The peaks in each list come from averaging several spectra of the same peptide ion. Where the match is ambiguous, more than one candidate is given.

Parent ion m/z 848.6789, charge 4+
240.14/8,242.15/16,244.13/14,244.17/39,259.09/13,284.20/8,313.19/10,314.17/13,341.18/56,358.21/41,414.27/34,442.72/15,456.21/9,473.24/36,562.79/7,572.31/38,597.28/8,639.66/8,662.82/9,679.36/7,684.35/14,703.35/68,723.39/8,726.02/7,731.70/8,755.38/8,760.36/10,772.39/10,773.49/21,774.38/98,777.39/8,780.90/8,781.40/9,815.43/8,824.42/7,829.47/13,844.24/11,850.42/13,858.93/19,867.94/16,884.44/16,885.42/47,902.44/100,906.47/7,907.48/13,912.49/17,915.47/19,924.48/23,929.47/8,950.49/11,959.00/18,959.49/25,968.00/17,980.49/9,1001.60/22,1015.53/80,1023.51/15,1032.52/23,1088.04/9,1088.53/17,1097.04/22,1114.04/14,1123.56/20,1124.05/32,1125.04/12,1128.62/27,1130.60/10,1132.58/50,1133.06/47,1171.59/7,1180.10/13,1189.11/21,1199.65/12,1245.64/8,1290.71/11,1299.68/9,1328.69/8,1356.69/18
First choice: QKEDLYKELNLADSSLSEEALIQAMVDNPK - almost certain
Modifications: none; Molecular formula: C146H239N37O53S; Monoisotopic mass: 3390.6865 Da; Share of listed intensity explained: 72%; Bond coverage: 18 of 29; Protein match: Uncharacterized protein YfgD (yfgD, P76569); Location: 63-92; Species: Escherichia coli; Order not shown by the fragments: Q1-Y6, K7-A12, P29-K30
Assignments:
ion	m/z
b2-NH3	240.14
IQ internal	242.15
y2	244.17
EE internal	259.09
IQA internal	313.19
EAL internal	314.17
y3-NH3	341.18
y3	358.21
y8-H2O 2+	442.72
y4-NH3	456.21
y4	473.24
y5	572.31
b11-NH3 2+	679.36
y6	703.35
b12 2+	723.39
b19 3+	731.70
b20 3+	755.38
b6-NH3	760.36
b13-NH3 2+	772.39
y7	774.38
b6	777.39
b13 2+	780.90
b13 2+ isotope	781.40
b14 2+	824.42
b15-H2O 2+	858.93
b15 2+	867.94
y8-H2O	884.44
y8-NH3	885.42
y8	902.44
b16-H2O 2+	915.47
b16 2+	924.48
b17-H2O 2+	959.00
b17-NH3 2+	959.49
b17 2+	968.00
y9	1015.53
b18-H2O 2+	1023.51
b18 2+	1032.52
b19-H2O 2+	1088.04
b19-H2O 2+ isotope	1088.53
b19 2+	1097.04
b20-H2O 2+	1123.56
b20-NH3 2+	1124.05
y10	1128.62
b21-H2O 2+	1180.10
b21 2+	1189.11
y11	1199.65
b22 2+	1245.64
y12	1328.69

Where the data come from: The sample is from Escherichia coli. Fragmentation method: HCD.